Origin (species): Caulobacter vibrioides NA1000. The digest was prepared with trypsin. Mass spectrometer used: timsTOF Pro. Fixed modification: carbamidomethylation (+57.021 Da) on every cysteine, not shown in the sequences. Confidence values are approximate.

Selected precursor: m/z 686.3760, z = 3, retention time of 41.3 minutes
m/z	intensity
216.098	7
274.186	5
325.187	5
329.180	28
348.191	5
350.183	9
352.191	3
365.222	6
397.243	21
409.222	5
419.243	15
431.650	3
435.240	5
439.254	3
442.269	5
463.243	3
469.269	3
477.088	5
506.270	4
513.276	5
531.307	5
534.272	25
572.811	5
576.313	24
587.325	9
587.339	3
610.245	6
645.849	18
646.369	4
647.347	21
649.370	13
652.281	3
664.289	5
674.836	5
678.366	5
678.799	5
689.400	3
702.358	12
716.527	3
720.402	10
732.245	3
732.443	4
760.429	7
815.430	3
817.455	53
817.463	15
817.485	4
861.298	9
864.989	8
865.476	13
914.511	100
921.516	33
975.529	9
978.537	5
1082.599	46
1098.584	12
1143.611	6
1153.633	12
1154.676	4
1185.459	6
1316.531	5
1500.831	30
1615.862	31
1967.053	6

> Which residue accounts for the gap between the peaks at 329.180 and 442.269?
For a gap of 113.089, the match is leucine or isoleucine (L/I), with residue mass 113.084.

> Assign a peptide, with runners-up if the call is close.
TNLIDPIHAPAPPAVFEVR
Match probability: 99%

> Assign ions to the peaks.
216.10 → b(2)
274.19 → y(2)
325.19 → y(5)²⁺
329.18 → b(3)
352.19 → y(6)-NH3²⁺
419.24 → internal PIHA
439.25 → internal LIDP
442.27 → b(4)
645.85 → y(12)²⁺
649.37 → y(5)
720.40 → y(6)
817.46 → y(7)
914.51 → y(8)
921.52 → y(17)²⁺
975.53 → b(9)
978.54 → y(18)²⁺
1082.60 → y(10)
1143.61 → b(11)
1153.63 → y(11)
1500.83 → y(14)
1615.86 → y(15)

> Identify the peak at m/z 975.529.
m/z 975.529: b(9), the first 9 residues (TNLIDPIHA), charge 1+.